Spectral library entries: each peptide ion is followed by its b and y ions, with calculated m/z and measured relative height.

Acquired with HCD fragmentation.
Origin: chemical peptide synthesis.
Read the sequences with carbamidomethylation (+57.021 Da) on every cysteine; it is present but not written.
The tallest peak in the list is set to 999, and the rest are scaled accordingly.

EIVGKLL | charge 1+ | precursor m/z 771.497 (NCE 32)
#1 243.134 [909] = b(2)
#2 245.186 [140] = y(2)
#3 342.202 [350] = b(3)
#4 373.281 [280] = y(3)
#5 399.224 [210] = b(4)
#6 430.302 [579] = y(4)
#7 527.319 [500] = b(5)
#8 529.371 [310] = y(5)
#9 640.403 [999] = b(6)

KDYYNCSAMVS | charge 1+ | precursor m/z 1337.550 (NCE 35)
#1 205.118 [53] = y(2)
#2 244.129 [641] = b(2)
#3 407.196 [862] = y(4)
#4 494.228 [53] = y(5)
#5 570.256 [820] = b(4)
#6 684.299 [704] = b(5)
#7 768.302 [74] = y(7)
#8 844.329 [484] = b(6)
#9 931.365 [389] = y(8)
#10 1002.399 [999] = b(8)
#11 1133.439 [799] = b(9)
#12 1232.507 [515] = b(10)

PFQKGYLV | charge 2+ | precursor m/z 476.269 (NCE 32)
#1 118.086 [999] = y(1)
#2 231.170 [689] = y(2)
#3 245.128 [919] = b(2)
#4 361.187 [260] = b(6)++
#5 373.187 [789] = b(3)
#6 417.729 [210] = b(7)++
#7 501.282 [370] = b(4)
#8 558.303 [350] = b(5)
#9 579.350 [859] = y(5)
#10 707.409 [629] = y(6)
#11 721.367 [929] = b(6)
#12 834.451 [440] = b(7)
#13 854.477 [989] = y(7)

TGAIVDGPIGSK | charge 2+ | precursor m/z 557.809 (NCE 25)
#1 159.076 [210] = b(2)
#2 230.114 [599] = b(3)
#3 234.145 [10] = y(2)
#4 291.166 [80] = y(3)
#5 343.198 [310] = b(4)
#6 386.714 [20] = y(8)++
#7 442.266 [110] = b(5)
#8 443.256 [60] = y(9)++
#9 478.774 [30] = y(10)++
#10 501.303 [30] = y(5)
#11 557.293 [60] = b(6)
#12 558.325 [380] = y(6)
#13 673.352 [619] = y(7)
#14 772.420 [999] = y(8)
#15 824.451 [20] = b(9)
#16 885.504 [290] = y(9)
#17 956.541 [80] = y(10)
#18 1013.563 [30] = y(11)

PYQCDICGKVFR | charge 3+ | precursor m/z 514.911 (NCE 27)
#1 175.119 [50] = y(1)
#2 261.123 [240] = b(2)
#3 275.179 [30] = y(4)++
#4 303.690 [40] = y(5)++
#5 322.187 [80] = y(2)
#6 383.705 [160] = y(6)++
#7 389.182 [100] = b(3)
#8 421.256 [150] = y(3)
#9 440.247 [310] = y(7)++
#10 497.761 [90] = y(8)++
#11 549.213 [20] = b(4)
#12 549.351 [30] = y(4)
#13 577.776 [549] = y(9)++
#14 606.372 [300] = y(5)
#15 611.273 [20] = b(10)++
#16 641.805 [749] = y(10)++
#17 664.240 [290] = b(5)
#18 723.337 [999] = y(11)++
#19 766.403 [320] = y(6)
#20 777.324 [70] = b(6)
#21 879.487 [50] = y(7)
#22 994.514 [80] = y(8)
#23 1154.545 [110] = y(9)

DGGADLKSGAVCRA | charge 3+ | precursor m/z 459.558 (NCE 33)
#1 173.056 [519] = b(2)
#2 203.597 [10] = y(3)++
#3 230.077 [280] = b(3)
#4 246.156 [40] = y(2)
#5 253.131 [60] = y(4)++
#6 288.650 [10] = y(5)++
#7 301.114 [150] = b(4)
#8 406.187 [500] = y(3)
#9 416.141 [80] = b(5)
#10 424.724 [480] = y(8)++
#11 481.266 [280] = y(9)++
#12 505.255 [310] = y(4)
#13 529.225 [20] = b(6)
#14 538.779 [330] = y(10)++
#15 574.298 [140] = y(11)++
#16 576.292 [110] = y(5)
#17 602.809 [240] = y(12)++
#18 631.320 [310] = y(13)++
#19 633.314 [360] = y(6)
#20 720.346 [999] = y(7)
#21 848.441 [170] = y(8)
#22 961.525 [20] = y(9)

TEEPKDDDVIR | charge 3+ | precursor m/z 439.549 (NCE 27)
#1 175.119 [111] = y(1)
#2 231.098 [412] = b(2)
#3 288.203 [174] = y(2)
#4 360.140 [32] = b(3)
#5 387.271 [174] = y(3)
#6 430.727 [159] = y(7)++
#7 479.254 [999] = y(8)++
#8 502.298 [127] = y(4)
#9 543.775 [79] = y(9)++
#10 608.296 [254] = y(10)++
#11 617.325 [127] = y(5)
#12 732.352 [301] = y(6)
#13 860.447 [95] = y(7)
#14 930.369 [16] = b(8)
#15 957.500 [63] = y(8)

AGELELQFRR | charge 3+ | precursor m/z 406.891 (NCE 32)
#1 129.066 [170] = b(2)
#2 175.119 [270] = y(1)
#3 258.108 [50] = b(3)
#4 303.677 [40] = y(4)++
#5 360.219 [330] = y(5)++
#6 424.741 [380] = y(6)++
#7 478.288 [30] = y(3)
#8 481.283 [689] = y(7)++
#9 545.804 [370] = y(8)++
#10 574.315 [999] = y(9)++
#11 606.347 [40] = y(4)
#12 719.431 [40] = y(5)
#13 848.474 [50] = y(6)

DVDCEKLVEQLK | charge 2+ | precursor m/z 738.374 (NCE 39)
#1 147.113 [999] = y(1)
#2 215.103 [608] = b(2)
#3 260.197 [478] = y(2)
#4 330.130 [282] = b(3)
#5 388.255 [174] = y(3)
#6 490.160 [87] = b(4)
#7 517.298 [348] = y(4)
#8 573.813 [87] = y(9)++
#9 616.366 [304] = y(5)
#10 619.203 [109] = b(5)
#11 631.326 [130] = y(10)++
#12 729.451 [413] = y(6)
#13 747.298 [87] = b(6)
#14 857.545 [174] = y(7)
#15 860.382 [391] = b(7)
#16 959.450 [130] = b(8)
#17 986.588 [109] = y(8)
#18 1088.493 [109] = b(9)
#19 1146.619 [87] = y(9)

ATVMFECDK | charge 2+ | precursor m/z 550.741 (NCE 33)
#1 147.113 [40] = y(1)
#2 173.092 [260] = b(2)
#3 262.140 [70] = y(2)
#4 272.160 [80] = b(3)
#5 349.644 [10] = y(5)++
#6 403.201 [20] = b(4)
#7 415.165 [30] = y(6)++
#8 422.170 [320] = y(3)
#9 464.699 [10] = y(7)++
#10 551.213 [250] = y(4)
#11 698.281 [879] = y(5)
#12 829.322 [999] = y(6)
#13 928.390 [430] = y(7)
#14 1029.438 [40] = y(8)

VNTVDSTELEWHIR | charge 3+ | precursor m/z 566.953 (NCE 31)
#1 175.119 [390] = y(1)
#2 213.135 [50] = y(3)++
#3 214.119 [759] = b(2)
#4 288.203 [370] = y(2)
#5 306.174 [110] = y(4)++
#6 315.166 [300] = b(3)
#7 370.696 [30] = y(5)++
#8 425.262 [659] = y(3)
#9 427.238 [120] = y(6)++
#10 491.759 [90] = y(7)++
#11 542.283 [230] = y(8)++
#12 585.799 [330] = y(9)++
#13 611.341 [999] = y(4)
#14 643.312 [799] = y(10)++
#15 692.846 [300] = y(11)++
#16 740.384 [939] = y(5)
#17 743.370 [310] = y(12)++
#18 800.392 [170] = y(13)++
#19 853.468 [749] = y(6)
#20 982.510 [450] = y(7)
#21 1083.558 [320] = y(8)
#22 1170.590 [310] = y(9)
#23 1285.617 [659] = y(10)
#24 1384.686 [50] = y(11)

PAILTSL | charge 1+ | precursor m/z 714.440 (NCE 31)
#1 169.097 [539] = b(2)
#2 219.134 [70] = y(2)
#3 282.181 [999] = b(3)
#4 320.182 [60] = y(3)
#5 395.265 [280] = b(4)
#6 496.313 [130] = b(5)
#7 546.350 [40] = y(5)

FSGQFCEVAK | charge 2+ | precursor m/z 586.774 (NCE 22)
#1 147.113 [110] = y(1)
#2 218.150 [170] = y(2)
#3 235.108 [599] = b(2)
#4 292.129 [30] = b(3)
#5 317.218 [60] = y(3)
#6 420.188 [230] = b(4)
#7 441.213 [40] = y(7)++
#8 446.261 [70] = y(4)
#9 469.724 [210] = y(8)++
#10 513.240 [230] = y(9)++
#11 567.256 [70] = b(5)
#12 606.292 [310] = y(5)
#13 727.287 [20] = b(6)
#14 753.360 [709] = y(6)
#15 856.329 [30] = b(7)
#16 881.419 [130] = y(7)
#17 938.440 [999] = y(8)
#18 955.398 [60] = b(8)
#19 1025.472 [390] = y(9)